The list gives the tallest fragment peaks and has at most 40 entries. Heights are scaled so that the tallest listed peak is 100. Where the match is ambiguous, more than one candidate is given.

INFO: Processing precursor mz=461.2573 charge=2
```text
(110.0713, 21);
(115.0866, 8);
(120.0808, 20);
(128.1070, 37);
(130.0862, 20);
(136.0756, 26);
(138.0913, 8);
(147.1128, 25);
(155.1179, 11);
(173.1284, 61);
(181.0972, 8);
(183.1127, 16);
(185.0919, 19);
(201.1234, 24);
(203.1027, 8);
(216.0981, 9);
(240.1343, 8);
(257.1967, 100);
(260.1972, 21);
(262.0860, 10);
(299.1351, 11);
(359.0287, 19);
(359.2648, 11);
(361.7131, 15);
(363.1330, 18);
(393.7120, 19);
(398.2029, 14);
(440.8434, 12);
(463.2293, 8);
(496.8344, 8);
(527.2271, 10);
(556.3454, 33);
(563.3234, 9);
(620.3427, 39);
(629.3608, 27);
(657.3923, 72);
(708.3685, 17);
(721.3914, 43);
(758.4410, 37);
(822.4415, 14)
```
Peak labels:
- 147.1128: y1 +K
- 260.1972: y2 +L
- 359.2648: y3 +V
- 563.3234: y5 +GM[Oxidation]
- 620.3427: y6 +G
- 721.3914: y7 +T
- 822.4415: y8 +T
- 201.1234: b2 +VT
- 130.0862: y1-NH3
- 556.3454: y6-CH4SO
- 657.3923: y7-CH4SO
- 758.4410: y8-CH4SO
- 183.1127: b2-H2O
- 398.2029: b5-H2O
- 173.1284: a2
- 216.0981: internal TGG
- 262.0860: internal GGM[Oxidation]
- 363.1330: internal TGGM[Oxidation]
Best candidate: VTTGGM[Oxidation]VLK
Assignment confidence: 99%
Modifications: oxidation on M6 | Formula: C39H72N10O13S | Theoretical neutral mass: 920.5001 Da | Precursor mass error: -0.1 ppm | Matched intensity: 53% | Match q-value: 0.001 | Organism: Homo sapiens | Observed mass: 920.500 Da | Residues the ladder does not order: G5-M6

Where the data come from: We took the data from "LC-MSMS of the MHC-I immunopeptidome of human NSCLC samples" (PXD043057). Source organism: Homo sapiens. The sample: material: lung tumor tissue; clinical group: non-small cell lung carcinoma; extract: MHC class I immunoprecipitation (W6/32), eluted peptides. Data were acquired on peptides that had not been treated with a protease. The mass spectrometer used for acquisition was orbitrap.